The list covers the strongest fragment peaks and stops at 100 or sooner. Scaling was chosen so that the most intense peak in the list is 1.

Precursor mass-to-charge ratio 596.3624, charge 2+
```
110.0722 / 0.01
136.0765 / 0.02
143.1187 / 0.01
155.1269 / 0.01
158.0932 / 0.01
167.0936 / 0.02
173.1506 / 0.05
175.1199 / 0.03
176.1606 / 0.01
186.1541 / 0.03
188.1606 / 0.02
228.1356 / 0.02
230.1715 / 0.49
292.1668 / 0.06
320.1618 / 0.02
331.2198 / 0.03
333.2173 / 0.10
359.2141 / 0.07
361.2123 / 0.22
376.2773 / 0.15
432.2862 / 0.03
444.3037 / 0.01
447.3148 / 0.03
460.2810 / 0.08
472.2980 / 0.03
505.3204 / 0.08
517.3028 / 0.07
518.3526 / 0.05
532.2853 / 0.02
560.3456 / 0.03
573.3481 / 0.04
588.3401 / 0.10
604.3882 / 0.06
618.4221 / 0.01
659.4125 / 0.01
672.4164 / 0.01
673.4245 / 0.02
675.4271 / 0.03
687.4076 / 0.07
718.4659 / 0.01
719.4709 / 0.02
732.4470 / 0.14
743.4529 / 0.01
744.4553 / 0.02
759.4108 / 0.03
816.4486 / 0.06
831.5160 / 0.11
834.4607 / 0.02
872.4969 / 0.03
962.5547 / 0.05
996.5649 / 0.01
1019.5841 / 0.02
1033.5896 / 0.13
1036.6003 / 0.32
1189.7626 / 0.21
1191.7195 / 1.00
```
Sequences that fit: {"[TMT6plex]-MVGAVEK[TMT6plex]": "99%"}
Calculated mass: 1190.7099 Da
Precursor error: +0.3 ppm
Matched intensity: 65%
Bond coverage: 6 of 6
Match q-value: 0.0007
From protein: Ribosome-recycling factor (frr, Q0KA19)
Organism: Cupriavidus necator
Observed mass: 1190.710 Da
Stretches of unproven order: none
Peak assignments:
| m/z | ion |
|---|---|
| 1191.7195 | p |
| 230.1715 | tag ion |
| 361.2123 | b1 |
| 376.2773 | y1 |
| 732.4470 | y5 |
| 831.5160 | y6 |
| 333.2173 | a1 |
| 588.3401 | b4 |
| 505.3204 | y2 |
| 460.2810 | b2 |
| 687.4076 | b5 |
| 517.3028 | b3 |
| 604.3882 | y3 |
| 816.4486 | b6 |
| 432.2862 | a2 |
| 560.3456 | a4 |
| 675.4271 | y4 |
| 228.1356 | int(VGA) |
| 659.4125 | a5 |

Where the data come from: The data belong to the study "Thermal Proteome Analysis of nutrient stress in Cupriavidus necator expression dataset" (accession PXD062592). Material from Cupriavidus necator H16 was analysed. Recorded for this sample: strain: H16; material: cells. For digestion, trypsin was used. Run on Q Exactive. Charge deconvolution was applied to those fragments whose charge was readable.